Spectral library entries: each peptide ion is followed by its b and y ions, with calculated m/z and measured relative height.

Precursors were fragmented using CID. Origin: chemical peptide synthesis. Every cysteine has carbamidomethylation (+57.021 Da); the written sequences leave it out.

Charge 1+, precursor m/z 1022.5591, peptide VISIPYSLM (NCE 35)
Ion at 413.276, int. 1 "b4"
Ion at 610.291, int. 100 "y5"
Ion at 673.392, int. 7 "b6"
Ion at 723.375, int. 8 "y6"
Ion at 760.424, int. 5 "b7"
Ion at 810.407, int. 6 "y7"
Ion at 873.508, int. 8 "b8"

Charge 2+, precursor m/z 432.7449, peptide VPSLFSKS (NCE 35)
Ion at 197.128, int. 10 "b2"
Ion at 284.160, int. 2 "b3"
Ion at 321.177, int. 3 "y3"
Ion at 334.684, int. 2 "y6^2"
Ion at 380.224, int. 6 "b7^2"
Ion at 383.211, int. 100 "y7^2"
Ion at 397.245, int. 4 "b4"
Ion at 468.245, int. 11 "y4"
Ion at 544.313, int. 3 "b5"
Ion at 581.329, int. 4 "y5"
Ion at 631.345, int. 3 "b6"
Ion at 668.361, int. 26 "y6"
Ion at 759.440, int. 5 "b7"
Ion at 765.414, int. 16 "y7"

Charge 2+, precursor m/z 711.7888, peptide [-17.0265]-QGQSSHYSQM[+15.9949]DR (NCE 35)
Ion at 290.146, int. 4 "y2"
Ion at 297.119, int. 17 "b3"
Ion at 384.151, int. 3 "b4"
Ion at 437.181, int. 7 "y3"
Ion at 471.183, int. 1 "b5"
Ion at 476.701, int. 23 "y7^2"
Ion at 520.217, int. 11 "y8^2"
Ion at 563.733, int. 21 "y9^2"
Ion at 565.240, int. 16 "y4"
Ion at 608.242, int. 64 "b6"
Ion at 627.762, int. 1 "y10^2"
Ion at 652.272, int. 82 "y5"
Ion at 656.273, int. 2 "y11^2"
Ion at 771.306, int. 54 "b7"
Ion at 815.335, int. 100 "y6"
Ion at 858.338, int. 16 "b8"
Ion at 952.394, int. 28 "y7"
Ion at 986.396, int. 12 "b9"
Ion at 1039.426, int. 8 "y8"
Ion at 1126.458, int. 3 "y9"
Ion at 1133.432, int. 4 "b10"
Ion at 1248.459, int. 17 "b11"

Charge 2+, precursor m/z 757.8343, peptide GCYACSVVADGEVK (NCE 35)
Ion at 246.181, int. 9 "y2"
Ion at 359.193, int. 2 "y7^2"
Ion at 375.224, int. 3 "y3"
Ion at 381.123, int. 17 "b3"
Ion at 408.727, int. 1 "y8^2"
Ion at 432.245, int. 29 "y4"
Ion at 452.160, int. 22 "b4"
Ion at 532.258, int. 6 "y10^2"
Ion at 547.272, int. 45 "y5"
Ion at 612.190, int. 27 "b5"
Ion at 618.309, int. 97 "y6"
Ion at 649.308, int. 23 "y12^2"
Ion at 699.223, int. 12 "b6"
Ion at 717.378, int. 100 "y7"
Ion at 729.324, int. 12 "y13^2"
Ion at 798.291, int. 29 "b7"
Ion at 816.446, int. 23 "y8"
Ion at 897.359, int. 39 "b8"
Ion at 903.478, int. 62 "y9"
Ion at 968.396, int. 23 "b9"
Ion at 1063.509, int. 79 "y10"
Ion at 1083.423, int. 25 "b10"
Ion at 1134.546, int. 49 "y11"
Ion at 1140.445, int. 4 "b11"
Ion at 1269.487, int. 18 "b12"
Ion at 1297.609, int. 31 "y12"
Ion at 1368.556, int. 22 "b13"

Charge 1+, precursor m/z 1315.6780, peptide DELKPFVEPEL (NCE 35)
Ion at 486.256, int. 2 "b4"
Ion at 487.240, int. 3 "y4"
Ion at 583.309, int. 6 "b5"
Ion at 586.308, int. 2 "y5"
Ion at 730.377, int. 8 "b6"
Ion at 829.445, int. 27 "b7"
Ion at 830.429, int. 88 "y7"
Ion at 958.488, int. 100 "b8"
Ion at 1055.541, int. 3 "b9"
Ion at 1071.609, int. 44 "y9"
Ion at 1184.583, int. 19 "b10"
Ion at 1200.651, int. 23 "y10"

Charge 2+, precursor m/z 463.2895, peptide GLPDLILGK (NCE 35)
Ion at 171.113, int. 4 "b2"
Ion at 378.237, int. 100 "y7^2"
Ion at 722.445, int. 2 "b7"
Ion at 755.466, int. 22 "y7"

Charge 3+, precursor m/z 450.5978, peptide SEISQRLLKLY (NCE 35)
Ion at 217.082, int. 13 "b2"
Ion at 330.166, int. 2 "b3"
Ion at 403.268, int. 1 "y6^2"
Ion at 467.298, int. 1 "y7^2"
Ion at 510.814, int. 17 "y8^2"
Ion at 528.314, int. 1 "b9^2"
Ion at 536.344, int. 1 "y4"
Ion at 567.356, int. 100 "y9^2"
Ion at 631.877, int. 2 "y10^2"

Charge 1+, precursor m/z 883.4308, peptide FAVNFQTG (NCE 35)
Ion at 305.146, int. 5 "y3"
Ion at 318.181, int. 2 "b3"
Ion at 432.224, int. 18 "b4"
Ion at 452.214, int. 8 "y4"
Ion at 566.257, int. 22 "y5"
Ion at 579.293, int. 69 "b5"
Ion at 665.325, int. 19 "y6"
Ion at 707.351, int. 100 "b6"
Ion at 736.362, int. 3 "y7"
Ion at 808.399, int. 73 "b7"

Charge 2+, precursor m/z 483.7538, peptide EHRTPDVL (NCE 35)
Ion at 231.170, int. 12 "y2"
Ion at 267.109, int. 5 "b2"
Ion at 350.703, int. 4 "y6^2"
Ion at 368.672, int. 19 "b6^2"
Ion at 418.206, int. 100 "b7^2"
Ion at 419.233, int. 12 "y7^2"
Ion at 423.210, int. 4 "b3"
Ion at 443.250, int. 10 "y4"
Ion at 524.258, int. 6 "b4"
Ion at 544.298, int. 4 "y5"
Ion at 700.399, int. 18 "y6"
Ion at 736.337, int. 10 "b6"
Ion at 835.406, int. 5 "b7"

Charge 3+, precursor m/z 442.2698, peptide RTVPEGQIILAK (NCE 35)
Ion at 129.582, int. 9 "b2^2"
Ion at 147.113, int. 12 "y1"
Ion at 218.150, int. 30 "y2"
Ion at 222.663, int. 2 "y4^2"
Ion at 227.642, int. 32 "b4^2"
Ion at 258.156, int. 5 "b2"
Ion at 279.205, int. 24 "y5^2"
Ion at 292.164, int. 29 "b5^2"
Ion at 320.674, int. 34 "b6^2"
Ion at 331.234, int. 35 "y3"
Ion at 343.234, int. 22 "y6^2"
Ion at 357.224, int. 90 "b3"
Ion at 371.745, int. 73 "y7^2"
Ion at 384.704, int. 67 "b7^2"
Ion at 436.266, int. 63 "y8^2"
Ion at 444.318, int. 5 "y4"
Ion at 454.277, int. 3 "b4"
Ion at 484.792, int. 51 "y9^2"
Ion at 497.788, int. 40 "b9^2"
Ion at 534.327, int. 3 "y10^2"
Ion at 554.330, int. 41 "b10^2"
Ion at 557.402, int. 100 "y5"
Ion at 583.320, int. 57 "b5"
Ion at 584.850, int. 3 "y11^2"
Ion at 589.848, int. 28 "b11^2"
Ion at 640.341, int. 15 "b6"
Ion at 685.461, int. 18 "y6"
Ion at 742.482, int. 30 "y7"
Ion at 768.400, int. 30 "b7"
Ion at 871.525, int. 3 "y8"
Ion at 881.484, int. 5 "b8"
Ion at 994.568, int. 2 "b9"

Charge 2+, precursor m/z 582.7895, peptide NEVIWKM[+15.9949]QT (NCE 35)
Ion at 244.093, int. 37 "b2"
Ion at 248.124, int. 3 "y2"
Ion at 343.161, int. 100 "b3"
Ion at 395.159, int. 6 "y3"
Ion at 411.713, int. 2 "y6^2"
Ion at 456.245, int. 53 "b4"
Ion at 459.231, int. 4 "b7^2"
Ion at 461.247, int. 3 "y7^2"
Ion at 523.254, int. 87 "y4"
Ion at 525.768, int. 1 "y8^2"
Ion at 642.325, int. 25 "b5"
Ion at 709.334, int. 89 "y5"
Ion at 770.420, int. 5 "b6"
Ion at 822.418, int. 77 "y6"
Ion at 917.455, int. 13 "b7"
Ion at 921.486, int. 30 "y7"
Ion at 1045.514, int. 2 "b8"

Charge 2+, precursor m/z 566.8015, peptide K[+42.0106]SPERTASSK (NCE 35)
Ion at 234.145, int. 3 "y2"
Ion at 258.145, int. 25 "b2"
Ion at 321.177, int. 15 "y3"
Ion at 355.198, int. 1 "b3"
Ion at 392.214, int. 2 "y4"
Ion at 406.717, int. 8 "b7^2"
Ion at 438.233, int. 60 "y8^2"
Ion at 481.749, int. 2 "y9^2"
Ion at 484.240, int. 6 "b4"
Ion at 493.262, int. 8 "y5"
Ion at 640.341, int. 2 "b5"
Ion at 649.363, int. 17 "y6"
Ion at 741.389, int. 15 "b6"
Ion at 778.405, int. 6 "y7"
Ion at 812.426, int. 29 "b7"
Ion at 875.458, int. 100 "y8"
Ion at 899.458, int. 21 "b8"
Ion at 962.490, int. 11 "y9"
Ion at 986.490, int. 27 "b9"

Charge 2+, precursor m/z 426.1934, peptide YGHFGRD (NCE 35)
Ion at 221.092, int. 1 "b2"
Ion at 316.151, int. 100 "y5^2"
Ion at 344.662, int. 16 "y6^2"
Ion at 347.167, int. 13 "y3"
Ion at 358.151, int. 13 "b3"
Ion at 359.675, int. 7 "b6^2"
Ion at 494.236, int. 29 "y4"
Ion at 505.219, int. 5 "b4"
Ion at 631.295, int. 3 "y5"
Ion at 688.316, int. 2 "y6"

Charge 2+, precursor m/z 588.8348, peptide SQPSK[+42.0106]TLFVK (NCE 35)
Ion at 216.098, int. 21 "b2"
Ion at 393.250, int. 3 "y3"
Ion at 481.289, int. 100 "y8^2"
Ion at 570.288, int. 5 "b5"
Ion at 607.381, int. 2 "y5"
Ion at 777.487, int. 1 "y6"
Ion at 784.420, int. 2 "b7"
Ion at 864.519, int. 1 "y7"
Ion at 931.488, int. 2 "b8"
Ion at 961.572, int. 97 "y8"
Ion at 1030.557, int. 4 "b9"